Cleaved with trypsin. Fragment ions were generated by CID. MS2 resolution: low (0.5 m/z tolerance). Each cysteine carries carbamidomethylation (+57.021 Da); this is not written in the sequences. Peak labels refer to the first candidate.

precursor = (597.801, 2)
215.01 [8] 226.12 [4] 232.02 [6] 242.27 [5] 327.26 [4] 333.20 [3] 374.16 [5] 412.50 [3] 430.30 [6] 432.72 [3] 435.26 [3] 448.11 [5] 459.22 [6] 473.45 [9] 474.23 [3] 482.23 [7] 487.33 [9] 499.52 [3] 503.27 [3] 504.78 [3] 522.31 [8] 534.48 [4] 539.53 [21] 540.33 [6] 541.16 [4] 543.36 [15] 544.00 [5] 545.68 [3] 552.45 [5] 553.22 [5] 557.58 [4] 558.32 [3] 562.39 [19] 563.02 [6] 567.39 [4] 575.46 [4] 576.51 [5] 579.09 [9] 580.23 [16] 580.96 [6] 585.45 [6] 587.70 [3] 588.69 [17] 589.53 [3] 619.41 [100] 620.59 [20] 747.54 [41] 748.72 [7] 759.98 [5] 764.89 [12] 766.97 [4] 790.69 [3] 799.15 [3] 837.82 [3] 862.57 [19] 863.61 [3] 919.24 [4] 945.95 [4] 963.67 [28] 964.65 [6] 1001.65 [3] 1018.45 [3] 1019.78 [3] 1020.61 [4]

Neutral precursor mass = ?
1193.587 Da. Working: subtract the proton mass 1.00728 from the m/z, then multiply by 2.

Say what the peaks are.
m/z 435.26: y3 +FIR
m/z 522.31: y4 +S
m/z 619.41: y5 +P
m/z 747.54: y6 +K
m/z 862.57: y7 +D
m/z 963.67: y8 +T
m/z 562.39: y9^2 +C
m/z 333.20: b3 +ACT
m/z 448.11: b4 +D
m/z 1020.61: b9
m/z 473.45: y8-18^2
m/z 430.30: b4-18
m/z 558.32: b5-18
m/z 588.69: precursor-18^2
m/z 620.59: y5 iso1
m/z 748.72: y6 iso1
m/z 863.61: y7 iso1
m/z 964.65: y8 iso1

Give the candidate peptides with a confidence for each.
ACTDKPSFIR
ID confidence: 99%